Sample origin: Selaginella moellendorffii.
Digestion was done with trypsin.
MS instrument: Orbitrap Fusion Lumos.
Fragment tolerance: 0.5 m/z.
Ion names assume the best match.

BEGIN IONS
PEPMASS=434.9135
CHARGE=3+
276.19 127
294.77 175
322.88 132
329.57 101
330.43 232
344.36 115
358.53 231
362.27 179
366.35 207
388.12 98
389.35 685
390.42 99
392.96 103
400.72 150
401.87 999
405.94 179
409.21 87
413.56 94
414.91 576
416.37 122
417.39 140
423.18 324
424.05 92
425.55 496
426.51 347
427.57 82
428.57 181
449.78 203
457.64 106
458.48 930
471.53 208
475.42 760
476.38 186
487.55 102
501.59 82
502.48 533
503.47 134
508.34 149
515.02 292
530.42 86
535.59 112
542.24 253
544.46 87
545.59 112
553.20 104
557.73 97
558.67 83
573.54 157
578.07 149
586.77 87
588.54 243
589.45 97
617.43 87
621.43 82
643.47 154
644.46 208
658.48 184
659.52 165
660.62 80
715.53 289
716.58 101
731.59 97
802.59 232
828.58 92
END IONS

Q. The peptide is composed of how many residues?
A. 12 residues in total.

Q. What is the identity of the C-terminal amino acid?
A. That is lysine (K).

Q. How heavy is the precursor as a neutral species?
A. The value is 1301.719 Da, the product of (m/z − 1.00728) and 3.

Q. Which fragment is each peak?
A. 362.27 y3, 475.42 y4, 588.54 y5, 330.43 y6++, 644.46 b6, 322.88 b6++, 715.53 b7, 358.53 b7++, 828.58 b8, 414.91 b8++, 471.53 b9++, 535.59 b10++, 476.38 y4 M+1, 589.45 y5 M+1, 716.58 b7 M+1

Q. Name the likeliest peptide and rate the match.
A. GKLDTEALLQSK
Estimated probability: 0.99

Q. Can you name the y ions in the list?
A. y3, y4, y5 and y6.

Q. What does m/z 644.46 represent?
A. The peak at m/z 644.46 is assigned to b6, which represents the first 6 residues (GKLDTE), charge 1+.